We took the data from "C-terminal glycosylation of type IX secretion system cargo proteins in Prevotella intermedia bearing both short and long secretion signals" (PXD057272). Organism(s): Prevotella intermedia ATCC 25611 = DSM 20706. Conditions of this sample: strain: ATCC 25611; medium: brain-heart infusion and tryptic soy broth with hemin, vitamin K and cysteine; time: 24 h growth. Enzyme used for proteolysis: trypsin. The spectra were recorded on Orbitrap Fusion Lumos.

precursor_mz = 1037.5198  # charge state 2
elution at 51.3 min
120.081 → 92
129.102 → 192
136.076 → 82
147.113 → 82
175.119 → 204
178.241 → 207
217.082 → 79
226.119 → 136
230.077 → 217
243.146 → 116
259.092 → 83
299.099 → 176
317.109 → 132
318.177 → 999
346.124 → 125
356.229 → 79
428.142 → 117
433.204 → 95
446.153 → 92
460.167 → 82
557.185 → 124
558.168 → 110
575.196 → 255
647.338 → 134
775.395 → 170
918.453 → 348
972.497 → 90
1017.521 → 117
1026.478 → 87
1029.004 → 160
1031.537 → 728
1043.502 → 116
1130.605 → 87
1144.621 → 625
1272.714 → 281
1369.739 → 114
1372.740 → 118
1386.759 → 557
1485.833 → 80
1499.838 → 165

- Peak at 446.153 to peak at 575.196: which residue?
  The step is 129.043; glutamate (E) has residue mass 129.043 and matches it.

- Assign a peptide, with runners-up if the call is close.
  DNSEEINKLLE(me)QTLDE(me)R [highly likely]

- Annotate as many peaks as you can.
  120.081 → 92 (?)
129.102 → 192 (?)
136.076 → 82 (?)
147.113 → 82 (?)
175.119 → 204 (y1)
178.241 → 207 (?)
217.082 → 79 (SE internal)
226.119 → 136 (?)
230.077 → 217 (b2)
243.146 → 116 (NK internal)
259.092 → 83 (EE internal)
299.099 → 176 (b3-H2O)
317.109 → 132 (b3)
318.177 → 999 (y2)
346.124 → 125 (SEE internal)
356.229 → 79 (INK internal)
428.142 → 117 (b4-H2O)
433.204 → 95 (y3)
446.153 → 92 (b4)
460.167 → 82 (NSEE internal)
557.185 → 124 (b5-H2O)
558.168 → 110 (b5-NH3)
575.196 → 255 (b5)
647.338 → 134 (y5)
775.395 → 170 (y6)
918.453 → 348 (y7)
972.497 → 90 (?)
1017.521 → 117 (?)
1026.478 → 87 (b9-NH3)
1029.004 → 160 (precursor-NH3(2+))
1031.537 → 728 (y8)
1043.502 → 116 (b9)
1130.605 → 87 (?)
1144.621 → 625 (y9)
1272.714 → 281 (y10)
1369.739 → 114 (y11-NH3)
1372.740 → 118 (?)
1386.759 → 557 (y11)
1485.833 → 80 (?)
1499.838 → 165 (y12)

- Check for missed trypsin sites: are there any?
  1, C-terminal to K8.